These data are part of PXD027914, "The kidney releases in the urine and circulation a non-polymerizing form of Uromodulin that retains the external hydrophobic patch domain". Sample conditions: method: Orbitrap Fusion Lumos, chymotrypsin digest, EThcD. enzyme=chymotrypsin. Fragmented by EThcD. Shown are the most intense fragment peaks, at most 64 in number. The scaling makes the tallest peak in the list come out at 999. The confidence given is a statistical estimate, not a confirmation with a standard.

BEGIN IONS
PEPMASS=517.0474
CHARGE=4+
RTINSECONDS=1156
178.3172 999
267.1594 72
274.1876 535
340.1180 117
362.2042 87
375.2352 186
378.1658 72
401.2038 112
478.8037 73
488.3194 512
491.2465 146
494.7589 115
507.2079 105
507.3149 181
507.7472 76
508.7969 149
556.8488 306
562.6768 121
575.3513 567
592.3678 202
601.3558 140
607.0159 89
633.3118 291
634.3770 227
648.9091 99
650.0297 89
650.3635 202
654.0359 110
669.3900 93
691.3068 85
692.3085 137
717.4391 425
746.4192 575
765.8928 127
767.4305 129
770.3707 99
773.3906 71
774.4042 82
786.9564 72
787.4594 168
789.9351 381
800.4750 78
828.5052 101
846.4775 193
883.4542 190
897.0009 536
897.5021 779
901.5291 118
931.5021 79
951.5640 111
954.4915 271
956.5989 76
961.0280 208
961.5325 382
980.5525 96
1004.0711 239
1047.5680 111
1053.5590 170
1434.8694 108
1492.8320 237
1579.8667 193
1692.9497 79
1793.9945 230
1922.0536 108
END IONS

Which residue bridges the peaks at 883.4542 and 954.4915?
Measured gap 71.0373 versus residue mass 71.0371: a match to alanine (A).

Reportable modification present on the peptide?
Modifications to report: none.

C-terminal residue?
Residue: tyrosine (Y).

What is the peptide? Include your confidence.
1. KQTISRPKGVALHRPDVY, 99%

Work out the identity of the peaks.
| m/z | ion |
|---|---|
| 897.5021 | z16++ M+1 |
| 746.4192 | z13++ |
| 575.3513 | c5 |
| 897.0009 | z16++ |
| 274.1876 | c2 |
| 488.3194 | c4 |
| 717.4391 | c13++ |
| 961.5325 | z17++ M+1 |
| 789.9351 | z14++ |
| 556.8488 | c10++ |
| 633.3118 | z5 |
| 954.4915 | z8 |
| 1492.8320 | z13+H |
| 1793.9945 | z16+H |
| 634.3770 | c17+++ |
| 961.0280 | z17++ |
| 592.3678 | c11++ |
| 846.4775 | z15++ |
| 1579.8667 | z14+H |
| 883.4542 | z7 |
| 375.2352 | c3 |
| 507.3149 | c9++ |
| 1053.5590 | z9 |
| 601.3558 | c16+++ |
| 901.5291 | c16++ |
| 1922.0536 | z17+H |
| 828.5052 | c7 |
| 648.9091 | c12++ |
| 770.3707 | z6 |
| 1692.9497 | z15+H |
| 956.5989 | c8 |
| 478.8037 | c8++ |
| 378.1658 | y3-H2O |

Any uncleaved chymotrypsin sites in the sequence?
Cleavage did not occur after L12; the total is 1.

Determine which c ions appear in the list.
c2, c3, c4, c5, c7, c8, c9, c10, c11, c12, c13, c16 and c17.

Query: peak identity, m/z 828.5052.
m/z 828.5052, ion c7, the first 7 residues (KQTISRP), charge 1+.

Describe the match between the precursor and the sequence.
Calculation gives m/z 517.0471, hence an error of +0.6 ppm.